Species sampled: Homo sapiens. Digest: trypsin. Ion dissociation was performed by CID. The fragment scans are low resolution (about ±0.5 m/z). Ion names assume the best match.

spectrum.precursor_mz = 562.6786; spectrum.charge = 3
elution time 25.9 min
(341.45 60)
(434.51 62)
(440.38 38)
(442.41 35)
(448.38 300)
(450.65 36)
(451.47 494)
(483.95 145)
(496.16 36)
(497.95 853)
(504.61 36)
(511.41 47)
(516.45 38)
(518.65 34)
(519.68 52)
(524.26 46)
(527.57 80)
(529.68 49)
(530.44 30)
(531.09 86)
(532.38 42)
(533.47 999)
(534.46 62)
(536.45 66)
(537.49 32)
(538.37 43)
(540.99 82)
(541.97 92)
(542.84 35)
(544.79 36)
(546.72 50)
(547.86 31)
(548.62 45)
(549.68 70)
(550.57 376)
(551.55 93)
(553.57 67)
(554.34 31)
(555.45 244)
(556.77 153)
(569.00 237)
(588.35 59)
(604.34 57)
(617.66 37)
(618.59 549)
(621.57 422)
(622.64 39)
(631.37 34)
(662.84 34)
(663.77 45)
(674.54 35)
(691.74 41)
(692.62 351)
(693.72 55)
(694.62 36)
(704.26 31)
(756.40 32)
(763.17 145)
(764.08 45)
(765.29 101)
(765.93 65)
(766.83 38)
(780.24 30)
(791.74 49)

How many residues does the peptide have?
Peptide length = 11 residues.

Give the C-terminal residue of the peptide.
It is lysine (K).

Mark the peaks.
b8^2 (533.47), b7^2 (497.95), b10^2 (618.59), y1 (451.47), y3 (621.57), y2 (550.57), y4 (692.62), b6^2 (448.38), b2 (555.45), b9^2 (569.00), precursor-H2O^3 (556.77), y2 M+1 (551.55), a2 (527.57), y4 M+1 (693.72), y5 (791.74), y3 M+1 (622.64)

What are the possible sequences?
[+304.2071]-IHPGGEVAAVK[+304.2071] (high)